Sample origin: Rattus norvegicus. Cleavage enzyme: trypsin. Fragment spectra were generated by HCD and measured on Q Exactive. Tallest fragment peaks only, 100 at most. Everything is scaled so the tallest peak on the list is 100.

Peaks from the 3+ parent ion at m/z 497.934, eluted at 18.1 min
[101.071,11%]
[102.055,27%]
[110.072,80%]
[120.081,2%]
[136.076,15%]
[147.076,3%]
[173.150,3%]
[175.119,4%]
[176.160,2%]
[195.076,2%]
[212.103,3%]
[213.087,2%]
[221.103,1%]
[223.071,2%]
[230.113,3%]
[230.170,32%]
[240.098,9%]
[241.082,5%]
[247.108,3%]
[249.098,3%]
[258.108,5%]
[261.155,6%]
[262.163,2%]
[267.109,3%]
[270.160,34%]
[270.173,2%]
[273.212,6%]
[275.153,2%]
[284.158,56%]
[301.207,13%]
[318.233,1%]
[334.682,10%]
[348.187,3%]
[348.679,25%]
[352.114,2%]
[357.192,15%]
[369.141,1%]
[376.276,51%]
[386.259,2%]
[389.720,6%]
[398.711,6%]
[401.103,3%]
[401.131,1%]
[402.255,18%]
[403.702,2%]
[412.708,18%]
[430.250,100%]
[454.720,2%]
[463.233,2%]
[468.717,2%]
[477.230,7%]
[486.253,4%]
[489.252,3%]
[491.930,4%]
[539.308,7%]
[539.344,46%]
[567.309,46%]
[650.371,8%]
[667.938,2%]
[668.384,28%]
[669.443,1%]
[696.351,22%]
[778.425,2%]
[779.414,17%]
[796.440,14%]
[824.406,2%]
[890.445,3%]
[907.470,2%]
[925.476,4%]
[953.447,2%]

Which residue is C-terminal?
Lysine, K.

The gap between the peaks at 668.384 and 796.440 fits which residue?
The match is glutamine (Q): gap 128.056, residue mass 128.059.

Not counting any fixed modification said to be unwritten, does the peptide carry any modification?
Yes, report a TMT 6/10/11-plex tag on the N-terminus and a TMT 6/10/11-plex tag on K8.

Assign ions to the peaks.
- y1, 376.276
- y2, 539.344
- y2++, 270.173
- y3, 668.384
- y4, 796.440
- y5, 925.476
- b1, 301.207
- b2, 430.250
- b3, 567.309
- b3++, 284.158
- b4, 696.351
- b4++, 348.679
- b5, 824.406
- b5++, 412.708
- b6, 953.447
- b6++, 477.230
- y3-H2O, 650.371
- y4-H2O, 778.425
- y4-NH3, 779.414
- y4-H2O++, 389.720
- y5-H2O, 907.470
- b3-H2O++, 275.153
- b5-H2O++, 403.702
- b6-NH3++, 468.717
- a1, 273.212
- a2, 402.255
- p-H2O+++, 491.930
- EQ-CO internal, 230.113
- EQ-H2O internal, 240.098
- EH-H2O internal, 249.098
- EQ internal, 258.108
- EH internal, 267.109
- Imm-Q, 101.071
- Imm-E, 102.055
- Imm-H, 110.072
- Imm-Y, 136.076
- tag ion, 230.170

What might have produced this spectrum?
#1 (tmt)-AEHEQEYK(tmt): 0.99

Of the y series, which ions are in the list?
y1, y2, y3, y4 and y5.

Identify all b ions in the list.
b1, b2, b3, b4, b5 and b6.